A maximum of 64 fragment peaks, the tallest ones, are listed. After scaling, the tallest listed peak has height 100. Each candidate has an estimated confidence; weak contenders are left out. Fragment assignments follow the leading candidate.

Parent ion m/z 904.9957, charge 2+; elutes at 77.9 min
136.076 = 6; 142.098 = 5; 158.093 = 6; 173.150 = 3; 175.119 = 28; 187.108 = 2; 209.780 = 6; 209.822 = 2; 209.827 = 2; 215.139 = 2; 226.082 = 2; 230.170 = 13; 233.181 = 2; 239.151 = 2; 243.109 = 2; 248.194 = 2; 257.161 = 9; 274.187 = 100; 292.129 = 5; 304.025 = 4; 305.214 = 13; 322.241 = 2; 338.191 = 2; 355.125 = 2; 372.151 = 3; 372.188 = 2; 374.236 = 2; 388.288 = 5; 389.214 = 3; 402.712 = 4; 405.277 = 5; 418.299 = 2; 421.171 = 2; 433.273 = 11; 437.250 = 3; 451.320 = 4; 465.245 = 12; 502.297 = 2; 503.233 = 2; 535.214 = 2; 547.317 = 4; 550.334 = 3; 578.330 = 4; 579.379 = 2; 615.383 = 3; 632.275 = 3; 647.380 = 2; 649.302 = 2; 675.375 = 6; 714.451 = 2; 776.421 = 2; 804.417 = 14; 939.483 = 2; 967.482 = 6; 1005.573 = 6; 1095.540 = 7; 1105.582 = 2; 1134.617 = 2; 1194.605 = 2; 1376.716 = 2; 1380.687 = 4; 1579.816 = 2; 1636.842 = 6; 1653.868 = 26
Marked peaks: Y immonium at 136.076, y1-NH3 at 158.093, y1 at 175.119, NQ internal at 243.109, y2-NH3 at 257.161, y2 at 274.187, YQ internal at 292.129, cleaved tag at 305.214, NQE internal at 372.151, y3-NH3 at 372.188, y3 at 389.214, a1 at 405.277, QEY internal at 421.171, b1 at 433.273, y4 at 502.297, NQEY internal at 535.214, b2 at 547.317, y5 at 615.383, a3 at 647.380, b3 at 675.375, y6 at 714.451, a4 at 776.421, b4 at 804.417, a5 at 939.483, b5 at 967.482, y8 at 1005.573, b6 at 1095.540, y9 at 1134.617, b7 at 1194.605, y11 at 1376.716
ID: [TMTpro]-QNQEYQVLLDVR
Estimated confidence: 99%
Formula: C73[13C]7H130N20[15N]2O25
Share of listed intensity explained: 65%
Protein: RCG35153 (Krt35, F7F336)
Protein positions: 376-387
Protein's organism: Rattus norvegicus

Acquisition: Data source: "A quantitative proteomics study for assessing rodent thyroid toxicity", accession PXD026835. The sample originates from Rattus norvegicus. Experimental condition: strain: Wistar (RjHan:WI), male; material: liver; fraction: 1. Protease used: trypsin. MS instrument: Q Exactive HF | fragmentation: HCD.